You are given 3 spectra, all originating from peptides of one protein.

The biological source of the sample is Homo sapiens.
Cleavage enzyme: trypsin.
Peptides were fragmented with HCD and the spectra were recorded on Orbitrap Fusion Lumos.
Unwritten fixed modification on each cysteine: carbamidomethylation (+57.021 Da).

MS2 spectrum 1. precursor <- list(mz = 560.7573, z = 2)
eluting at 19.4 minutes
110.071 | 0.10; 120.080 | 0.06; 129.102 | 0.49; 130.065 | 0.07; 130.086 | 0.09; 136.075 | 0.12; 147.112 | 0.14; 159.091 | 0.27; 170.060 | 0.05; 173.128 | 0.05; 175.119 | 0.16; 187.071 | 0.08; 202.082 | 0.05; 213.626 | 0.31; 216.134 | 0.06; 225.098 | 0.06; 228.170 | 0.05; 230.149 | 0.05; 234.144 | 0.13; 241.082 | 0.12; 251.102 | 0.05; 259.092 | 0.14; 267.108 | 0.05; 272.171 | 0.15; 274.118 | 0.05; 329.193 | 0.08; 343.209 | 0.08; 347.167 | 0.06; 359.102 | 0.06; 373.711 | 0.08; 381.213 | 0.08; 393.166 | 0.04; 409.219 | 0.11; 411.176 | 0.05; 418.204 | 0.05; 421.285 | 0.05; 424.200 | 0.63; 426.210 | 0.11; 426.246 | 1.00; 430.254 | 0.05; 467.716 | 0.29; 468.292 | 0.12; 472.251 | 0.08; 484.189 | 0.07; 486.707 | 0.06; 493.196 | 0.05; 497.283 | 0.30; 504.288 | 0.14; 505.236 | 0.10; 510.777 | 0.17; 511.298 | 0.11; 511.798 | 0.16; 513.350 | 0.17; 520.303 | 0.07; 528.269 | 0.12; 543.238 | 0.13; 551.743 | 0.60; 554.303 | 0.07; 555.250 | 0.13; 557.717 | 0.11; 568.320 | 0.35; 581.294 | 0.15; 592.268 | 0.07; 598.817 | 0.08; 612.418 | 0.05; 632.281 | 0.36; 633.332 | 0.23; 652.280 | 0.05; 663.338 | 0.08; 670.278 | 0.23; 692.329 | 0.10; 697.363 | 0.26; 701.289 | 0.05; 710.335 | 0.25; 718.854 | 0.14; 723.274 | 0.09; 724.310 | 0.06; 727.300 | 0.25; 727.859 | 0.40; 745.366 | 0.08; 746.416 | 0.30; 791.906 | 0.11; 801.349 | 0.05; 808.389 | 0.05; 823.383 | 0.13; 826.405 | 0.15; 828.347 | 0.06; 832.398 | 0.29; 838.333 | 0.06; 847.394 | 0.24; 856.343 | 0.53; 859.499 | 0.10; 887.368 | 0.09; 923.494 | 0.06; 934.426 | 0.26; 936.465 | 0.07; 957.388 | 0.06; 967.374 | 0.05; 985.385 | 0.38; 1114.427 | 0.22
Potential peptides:
1. WSHEAEFSK (prob. 0.99)
Interpreted peaks:
m/z 147.112: y1 +K
m/z 234.144: y2 +S
m/z 381.213: y3 +F
m/z 581.294: y5 +AE
m/z 710.335: y6 +E
m/z 847.394: y7 +H
m/z 424.200: y7++
m/z 934.426: y8 +S
m/z 467.716: y8++
m/z 274.118: b2 +WS
m/z 411.176: b3 +H
m/z 887.368: b7
m/z 129.102: y1-H2O
m/z 130.086: y1-NH3
m/z 216.134: y2-H2O
m/z 692.329: y6-H2O
m/z 393.166: b3-H2O
m/z 110.071: imm H
m/z 120.080: imm F
m/z 159.091: imm W

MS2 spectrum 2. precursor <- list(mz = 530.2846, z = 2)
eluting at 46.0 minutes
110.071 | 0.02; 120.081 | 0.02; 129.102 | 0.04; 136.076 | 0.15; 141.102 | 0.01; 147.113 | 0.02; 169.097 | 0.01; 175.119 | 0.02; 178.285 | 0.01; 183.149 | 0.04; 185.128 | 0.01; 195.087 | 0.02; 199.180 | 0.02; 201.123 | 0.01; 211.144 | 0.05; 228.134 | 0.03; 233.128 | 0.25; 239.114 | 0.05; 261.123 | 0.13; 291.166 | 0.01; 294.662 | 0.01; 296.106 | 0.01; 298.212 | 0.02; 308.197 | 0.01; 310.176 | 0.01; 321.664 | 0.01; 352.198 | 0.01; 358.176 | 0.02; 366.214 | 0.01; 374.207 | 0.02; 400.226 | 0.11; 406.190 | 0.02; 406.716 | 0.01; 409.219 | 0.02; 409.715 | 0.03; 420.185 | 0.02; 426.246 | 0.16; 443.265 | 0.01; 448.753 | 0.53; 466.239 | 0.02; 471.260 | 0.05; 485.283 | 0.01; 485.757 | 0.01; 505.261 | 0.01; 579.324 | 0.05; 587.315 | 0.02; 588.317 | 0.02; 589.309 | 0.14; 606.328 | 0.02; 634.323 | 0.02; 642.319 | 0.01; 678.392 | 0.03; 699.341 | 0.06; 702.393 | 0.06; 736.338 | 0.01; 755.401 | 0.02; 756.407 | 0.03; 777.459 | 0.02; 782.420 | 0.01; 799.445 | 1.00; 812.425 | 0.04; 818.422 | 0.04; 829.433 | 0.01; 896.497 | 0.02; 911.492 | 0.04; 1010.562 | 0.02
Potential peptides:
1. YPPLYPPGR (prob. 0.99)
Interpreted peaks:
m/z 175.119: y1 +R
m/z 426.246: y4 +PPG
m/z 589.309: y5 +Y
m/z 702.393: y6 +L
m/z 799.445: y7 +P
m/z 400.226: y7++
m/z 896.497: y8 +P
m/z 448.753: y8++
m/z 261.123: b2 +YP
m/z 358.176: b3 +P
m/z 471.260: b4 +L
m/z 634.323: b5 +Y
m/z 409.219: y4-NH3
m/z 782.420: y7-NH3
m/z 233.128: a2
m/z 443.265: a4
m/z 606.328: a5
m/z 183.149: int PL-CO
m/z 211.144: int PL
m/z 308.197: int PPL
m/z 374.207: int PLY
m/z 136.076: imm Y

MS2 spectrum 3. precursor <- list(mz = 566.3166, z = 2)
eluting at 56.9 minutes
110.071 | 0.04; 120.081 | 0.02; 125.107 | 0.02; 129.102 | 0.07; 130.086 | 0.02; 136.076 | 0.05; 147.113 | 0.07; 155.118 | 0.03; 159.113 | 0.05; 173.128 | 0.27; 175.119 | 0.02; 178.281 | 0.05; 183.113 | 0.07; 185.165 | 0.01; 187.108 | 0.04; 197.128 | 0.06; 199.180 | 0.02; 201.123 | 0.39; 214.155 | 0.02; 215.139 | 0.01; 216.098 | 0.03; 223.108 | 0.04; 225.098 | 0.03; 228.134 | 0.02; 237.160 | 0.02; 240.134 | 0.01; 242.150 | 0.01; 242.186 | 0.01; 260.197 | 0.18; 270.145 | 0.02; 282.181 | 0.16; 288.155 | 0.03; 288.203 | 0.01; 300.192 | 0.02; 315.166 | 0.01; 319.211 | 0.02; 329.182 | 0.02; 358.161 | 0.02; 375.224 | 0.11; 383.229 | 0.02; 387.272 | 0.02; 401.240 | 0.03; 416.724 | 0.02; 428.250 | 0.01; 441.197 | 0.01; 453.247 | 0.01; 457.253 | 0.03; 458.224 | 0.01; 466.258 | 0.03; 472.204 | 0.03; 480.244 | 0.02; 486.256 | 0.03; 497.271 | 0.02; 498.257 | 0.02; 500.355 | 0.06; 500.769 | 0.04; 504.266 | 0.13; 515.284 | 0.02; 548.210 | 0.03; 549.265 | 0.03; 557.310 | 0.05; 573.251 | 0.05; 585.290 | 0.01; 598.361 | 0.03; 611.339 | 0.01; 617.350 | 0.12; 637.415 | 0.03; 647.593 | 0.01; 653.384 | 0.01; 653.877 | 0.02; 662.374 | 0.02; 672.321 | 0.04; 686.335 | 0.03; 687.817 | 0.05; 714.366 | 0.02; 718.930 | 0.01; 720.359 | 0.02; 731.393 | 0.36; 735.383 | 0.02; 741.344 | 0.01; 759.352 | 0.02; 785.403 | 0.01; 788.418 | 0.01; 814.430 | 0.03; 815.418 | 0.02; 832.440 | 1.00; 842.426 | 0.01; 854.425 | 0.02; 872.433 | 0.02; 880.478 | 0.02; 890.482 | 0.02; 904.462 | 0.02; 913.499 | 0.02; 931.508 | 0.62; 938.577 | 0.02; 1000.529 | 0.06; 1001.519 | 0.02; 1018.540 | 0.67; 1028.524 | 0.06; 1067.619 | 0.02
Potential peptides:
1. LSVTNLEDLK (prob. 0.99)
Interpreted peaks:
m/z 147.113: y1 +K
m/z 260.197: y2 +L
m/z 375.224: y3 +D
m/z 504.266: y4 +E
m/z 617.350: y5 +L
m/z 731.393: y6 +N
m/z 832.440: y7 +T
m/z 416.724: y7++
m/z 931.508: y8 +V
m/z 466.258: y8++
m/z 1018.540: y9 +S
m/z 201.123: b2 +LS
m/z 300.192: b3 +V
m/z 401.240: b4 +T
m/z 515.284: b5 +N
m/z 872.433: b8 +LED
m/z 129.102: y1-H2O
m/z 130.086: y1-NH3
m/z 242.186: y2-H2O
m/z 486.256: y4-H2O
m/z 714.366: y6-NH3
m/z 814.430: y7-H2O
m/z 815.418: y7-NH3
m/z 913.499: y8-H2O
m/z 457.253: y8-H2O++
m/z 1000.529: y9-H2O
m/z 1001.519: y9-NH3
m/z 500.769: y9-H2O++
m/z 183.113: b2-H2O
m/z 282.181: b3-H2O
m/z 383.229: b4-H2O
m/z 497.271: b5-H2O
m/z 498.257: b5-NH3
m/z 611.339: b6-NH3
m/z 854.425: b8-H2O
m/z 173.128: a2
m/z 557.310: parent-H2O++
m/z 159.113: int SV-CO
m/z 187.108: int SV
m/z 216.098: int TN
m/z 228.134: int NL
m/z 270.145: int SVT-H2O
m/z 288.155: int SVT
m/z 315.166: int VTN
m/z 329.182: int TNL
m/z 358.161: int LED
m/z 428.250: int VTNL
m/z 458.224: int TNLE
m/z 472.204: int NLED

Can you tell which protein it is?
Diacylglycerol lipase-beta (DAGLB, Q8NCG7).

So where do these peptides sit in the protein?
LSVTNLEDLK (500-509), YPPLYPPGR (587-595), WSHEAEFSK (620-628).

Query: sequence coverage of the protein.
That is 28 of 672 residues, so 4%.